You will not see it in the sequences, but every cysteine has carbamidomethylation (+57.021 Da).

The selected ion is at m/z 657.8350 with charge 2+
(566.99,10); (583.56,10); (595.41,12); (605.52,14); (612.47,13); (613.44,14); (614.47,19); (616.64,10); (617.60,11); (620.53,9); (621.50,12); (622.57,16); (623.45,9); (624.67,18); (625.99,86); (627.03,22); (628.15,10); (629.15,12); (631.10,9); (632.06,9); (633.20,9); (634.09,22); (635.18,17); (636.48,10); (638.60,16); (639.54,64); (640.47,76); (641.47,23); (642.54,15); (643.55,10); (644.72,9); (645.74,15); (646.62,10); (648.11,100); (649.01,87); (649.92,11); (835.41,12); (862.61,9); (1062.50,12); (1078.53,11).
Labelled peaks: none
Match: unidentified

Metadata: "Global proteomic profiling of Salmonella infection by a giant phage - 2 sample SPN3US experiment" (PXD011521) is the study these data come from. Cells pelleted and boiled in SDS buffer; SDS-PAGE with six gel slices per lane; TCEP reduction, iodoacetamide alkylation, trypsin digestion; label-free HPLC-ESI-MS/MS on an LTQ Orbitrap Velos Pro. Digestion was done with trypsin. Mass spectrometer: LTQ Orbitrap Velos. Fragment masses are of low resolution, good to about 0.5 m/z.